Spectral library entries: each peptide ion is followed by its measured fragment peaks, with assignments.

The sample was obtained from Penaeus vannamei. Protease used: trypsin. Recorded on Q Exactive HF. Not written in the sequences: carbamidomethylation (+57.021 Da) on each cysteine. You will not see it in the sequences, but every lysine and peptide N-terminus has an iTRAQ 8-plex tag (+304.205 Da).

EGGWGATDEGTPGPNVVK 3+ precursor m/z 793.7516
1374.666 805,
1372.643 735,
1365.622 1386 "b11",
1347.604 961 "b11-H2O",
1321.610 797,
1283.677 756,
1265.595 740,
1264.568 1100 "b10",
1245.626 816,
1207.549 1091 "b9",
1132.546 1626,
1130.529 1638,
1078.508 2880 "b8",
1061.498 1024,
1059.508 966,
1014.624 4293 "y7",
963.476 1312 "b7",
960.439 738,
917.584 1244,
862.436 2307 "b6",
860.550 1472 "y5",
802.404 786,
800.398 798,
791.397 1947 "b5",
785.368 731,
766.435 1292,
761.308 1327,
734.381 2060 "b4",
708.841 886,
706.385 825 "a4",
687.382 944,
685.380 1145,
681.346 1423,
649.454 1497 "y3",
581.354 764,
550.385 6611 "y2",
549.380 843,
548.291 1259 "b3",
537.323 1052,
536.818 876,
526.264 1155,
507.816 7973 "y7++",
491.276 929 "b2",
468.271 1055,
465.247 2027 "PGPNV internal",
461.298 789,
455.225 1091,
451.315 8555 "y1",
440.269 794,
437.252 1095,
434.253 3151 "b1",
430.778 2853 "y5++",
420.234 1349,
404.274 1079,
396.201 780,
366.177 1063 "PGPN internal",
362.228 732,
349.151 870,
342.141 3270,
340.198 736,
324.129 1765,
323.219 1770,
321.202 748,
321.155 764,
311.171 1185 "PNV internal",
305.209 3341,
255.086 2513,
253.079 4808,
245.076 825,
223.201 2847,
221.194 3246,
219.193 5109,
217.081 941,
213.099 6950,
212.103 2255,
205.191 2920,
203.184 3408,
201.182 5214,
195.088 1182,
175.119 3080,
163.111 1586,
163.098 811,
161.111 730,
160.089 1260,
159.104 1418,
158.081 865,
157.097 1554,
156.077 10000,
155.082 1137,
149.117 1886,
147.110 2633,
145.110 812,
145.100 2957,
143.111 902,
143.099 2289,
141.093 2279,
139.087 2020,
136.076 2466,
110.072 7903,
102.056 739 "Imm-E"
Match confidence: 99%

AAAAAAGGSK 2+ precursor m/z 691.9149
1240.701 1387,
1239.643 1282,
1238.698 661,
1234.608 1028,
1233.597 816,
1222.690 653,
1221.653 629,
1164.615 1242,
1163.529 1017,
1162.566 401,
1161.524 758,
1159.516 486,
1079.550 2168,
1078.582 5450,
1077.505 8383,
1060.515 521,
1008.509 638,
1007.457 1495,
1006.474 3166,
949.456 419,
946.520 467,
941.441 492,
940.453 698,
936.540 1239 "y8",
875.477 536,
865.505 1542 "y7",
845.481 599 "b8",
837.365 618,
836.372 1634,
794.465 1032 "y6",
747.421 467,
731.434 1770 "b6",
723.427 1277 "y5",
682.866 1017,
682.347 529,
673.402 451,
663.394 437,
660.395 2578 "b5",
659.383 404,
652.390 1872 "y4",
603.374 656,
595.377 424 "y3",
590.356 810,
589.364 2886 "b4",
576.277 629,
546.349 1123,
538.350 589 "y2",
518.323 3223 "b3",
507.235 863,
490.329 505 "a3",
475.315 414,
474.280 607,
451.316 2665 "y1",
447.284 3092 "b2",
436.202 529,
434.207 570,
433.267 1698,
419.291 806 "a2",
419.168 757,
418.294 399,
416.190 430,
404.277 467,
386.213 539,
381.293 402,
376.246 10000 "b1",
362.230 1157,
348.251 758 "a1",
323.219 1353,
318.120 628,
305.210 3591 "tag ion",
304.225 815,
267.140 516,
223.201 1215,
221.192 1919,
219.193 7523,
205.190 1990,
203.184 2241,
202.181 835,
201.182 9448,
188.149 583,
188.108 457,
175.120 3220,
171.077 483,
163.111 2568,
161.111 806,
160.088 928,
159.104 962,
158.093 403,
158.080 420,
157.096 662,
149.116 1587,
147.110 1320,
145.110 1424,
145.099 4621,
143.110 1405,
143.101 3149,
141.094 1711,
139.086 1530,
112.087 626,
110.072 1474
Match confidence: 99%

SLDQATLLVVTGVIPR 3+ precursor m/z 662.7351
1245.727 391 "b9",
1167.749 440 "y11",
1146.667 2421 "b8",
1066.693 1042 "y10",
1033.581 5161 "b7",
1015.570 1746 "b7-H2O",
1005.587 344 "a7",
989.549 362,
953.615 3516 "y9",
920.497 4531 "b6",
919.497 428,
902.487 7808 "b6-H2O",
901.477 497,
876.477 795,
840.530 7554 "y8",
819.449 3076 "b5",
808.364 384,
791.452 383 "a5",
748.410 3167 "b4",
741.461 9980 "y7",
697.447 420,
642.393 9307 "y6",
637.379 609,
623.866 346,
620.354 3765 "b3",
619.357 348,
598.369 455,
573.838 1267,
564.829 321,
550.388 331,
541.345 10000 "y5",
517.292 1133,
508.288 6680,
505.327 1494 "b2",
494.292 1864,
487.313 470 "b2-H2O",
484.324 1605 "y4",
470.296 427,
460.751 3279,
456.282 331 "y13+++",
451.746 8213,
451.314 1231,
451.244 466,
446.753 343,
443.234 1028,
442.740 505,
437.749 591,
434.231 624,
410.228 1978,
392.242 1299 "b1",
385.254 1635 "y3",
381.138 412,
374.710 1267,
374.230 553,
368.228 586 "y3-NH3",
357.213 427 "VVTG internal",
329.218 338,
319.193 553,
310.679 718,
305.209 1083 "tag ion",
301.420 608,
300.190 355 "VVT internal",
283.140 619,
272.171 4971 "y2",
258.144 850 "VTG internal",
255.145 3496 "y2-NH3",
253.079 1035,
244.094 701 "DQ internal",
230.148 367,
229.118 302 "LD internal",
227.175 461 "LL internal",
219.192 896,
215.139 477 "TL internal",
213.160 846 "LV internal",
212.139 388,
201.181 619,
201.124 1021 "VT internal",
199.180 543 "LL-CO internal",
199.144 437 "VV internal",
187.144 576 "TL-CO internal",
185.164 991 "LV-CO internal",
175.119 1553 "y1",
173.128 399 "VT-CO internal",
171.149 743 "VV-CO internal",
169.133 323,
163.111 409,
163.098 354,
160.088 531,
159.091 496,
158.081 414,
157.096 403 "GV internal",
155.081 610,
147.101 643,
145.099 703,
140.081 301,
136.076 537,
133.060 463,
131.070 337,
130.065 308,
101.071 465 "Imm-Q"
Match confidence: 99%